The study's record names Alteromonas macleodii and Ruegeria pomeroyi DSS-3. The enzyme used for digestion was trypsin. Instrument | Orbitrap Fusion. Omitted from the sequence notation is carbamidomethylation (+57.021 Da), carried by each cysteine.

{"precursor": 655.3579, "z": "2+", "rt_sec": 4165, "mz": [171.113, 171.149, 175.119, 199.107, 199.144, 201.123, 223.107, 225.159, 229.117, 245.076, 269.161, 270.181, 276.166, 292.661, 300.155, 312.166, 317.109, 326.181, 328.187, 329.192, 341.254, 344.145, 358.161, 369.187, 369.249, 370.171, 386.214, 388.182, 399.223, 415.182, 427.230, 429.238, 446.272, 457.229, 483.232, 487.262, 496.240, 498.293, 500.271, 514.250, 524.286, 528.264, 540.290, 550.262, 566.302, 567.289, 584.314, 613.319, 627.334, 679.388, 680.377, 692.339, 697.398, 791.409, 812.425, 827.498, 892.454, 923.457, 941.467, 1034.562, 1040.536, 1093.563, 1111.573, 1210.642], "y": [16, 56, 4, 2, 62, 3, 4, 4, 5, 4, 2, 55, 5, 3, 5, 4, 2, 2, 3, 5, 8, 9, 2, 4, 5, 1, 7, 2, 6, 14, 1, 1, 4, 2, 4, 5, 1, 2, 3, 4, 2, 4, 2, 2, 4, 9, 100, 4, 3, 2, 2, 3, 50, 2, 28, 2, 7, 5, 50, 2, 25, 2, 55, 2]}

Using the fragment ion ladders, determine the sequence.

Charge 2+ and m/z 655.3579 put the neutral mass of the precursor at 1308.701 Da.

y-ion series, C-terminus onward, starting at 19.018 (water plus a proton):
y1 175.119: +156.101 = R
y3 329.192: +154.073 = a mass that would fit G + P
y4 386.214: +57.022 = G
y5 487.262: +101.048 = T
y6 584.314: +97.052 = P
y7 697.398: +113.084 = L/I
y8 812.425: +115.027 = D
y9 941.467: +129.042 = E
y10 1040.536: +99.069 = V
y11 1111.573: +71.037 = A
y12 1210.642: +99.069 = V
Subtract the last y ion from the whole peptide (MH+): 99.07 = V

Start at 1.007 (a proton) and follow the b series from the N-terminus:
b2 199.144: +198.137 = tentatively V + V
b3 270.181: +71.037 = A
b4 369.249: +99.068 = V
b5 498.293: +129.044 = E
b6 613.319: +115.026 = D

Reading, N- to C-terminus: VVAVEDLPTG[154.073 Da]R (unresolved stretches are given as masses). Each L may be isoleucine.

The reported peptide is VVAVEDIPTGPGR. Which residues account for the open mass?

154.073 Da is PG, whose residues add up to 154.074.
Whole peptide: calculated 1308.704 Da, measured 1308.701.

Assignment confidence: near certain
What each peak is:
171.113  internal VA
171.149  a2
175.119  y1
199.107  internal PT
199.144  b2
201.123  internal VE-CO
229.117  internal VE
245.076  internal ED
270.181  b3
292.661  y6++
300.155  internal AVE
312.166  y3-NH3
329.192  y3
341.254  a4
344.145  internal VED
358.161  internal EDI
369.187  y4-NH3
369.249  b4
386.214  y4
399.223  internal VAVE
415.182  internal AVED
457.229  internal VEDI
487.262  y5
498.293  b5
566.302  y6-H2O
567.289  y6-NH3
584.314  y6
613.319  b6
679.388  y7-H2O
680.377  y7-NH3
697.398  y7
812.425  y8
923.457  y9-H2O
941.467  y9
1040.536  y10
1093.563  y11-H2O
1111.573  y11
1210.642  y12